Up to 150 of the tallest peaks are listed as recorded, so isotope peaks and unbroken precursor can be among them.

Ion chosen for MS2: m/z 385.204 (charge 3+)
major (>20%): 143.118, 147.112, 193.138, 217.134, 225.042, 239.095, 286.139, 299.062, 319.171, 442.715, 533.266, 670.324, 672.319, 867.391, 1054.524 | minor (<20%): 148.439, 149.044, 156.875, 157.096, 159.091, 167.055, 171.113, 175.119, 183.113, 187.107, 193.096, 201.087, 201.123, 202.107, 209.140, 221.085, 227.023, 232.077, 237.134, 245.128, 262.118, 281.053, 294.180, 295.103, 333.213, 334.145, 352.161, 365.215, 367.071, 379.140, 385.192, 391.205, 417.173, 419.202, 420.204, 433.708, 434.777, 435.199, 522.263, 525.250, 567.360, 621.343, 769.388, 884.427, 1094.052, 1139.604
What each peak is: int. GI-CO (143.118), b2 (157.096), int. GI (171.113), y1 (175.119), int. VH-CO (209.140), int. VH (237.134), y2-NH3 (245.128), int. GID (286.139), y3 (319.171), int. DVH (352.161), y4-NH3 (417.173), y8-H2O^2+ (433.708), y8^2+ (442.715), y5 (533.266), b6 (621.343), y6 (670.324), y7 (769.388), y8-NH3 (867.391), y8 (884.427), y10 (1054.524)
Possible peptides:
1) VGIDVHVN(+0.98)GSR: almost certain
Theoretical neutral mass: 1152.5887 Da; Backbone bonds with an ion: 8 of 10; From protein: DNA-directed RNA polymerase I subunit RPA2 homolog (rpoa-2, Q27493); Position in protein: 86-96; Taxon: Caenorhabditis elegans; Measured neutral mass: 1152.590 Da; Order not shown by the fragments: V7-N8, G9-S10

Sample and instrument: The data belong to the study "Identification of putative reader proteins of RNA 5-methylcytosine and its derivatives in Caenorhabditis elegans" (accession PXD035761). The origin of the sample is Caenorhabditis elegans. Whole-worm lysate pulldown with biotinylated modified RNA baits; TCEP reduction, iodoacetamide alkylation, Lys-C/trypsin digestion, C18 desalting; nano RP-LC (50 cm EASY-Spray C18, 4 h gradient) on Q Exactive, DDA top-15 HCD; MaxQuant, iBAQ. Conditions of this sample: material: whole worm lysate, RNA bait pulldown; time: gravid adult; medium: NGM plates with E. coli HB101. The protein sample was treated with trypsin for digestion. These spectra were measured on Q Exactive. Processing: isotope clusters collapsed and converted to charge 1; other peaks left as measured.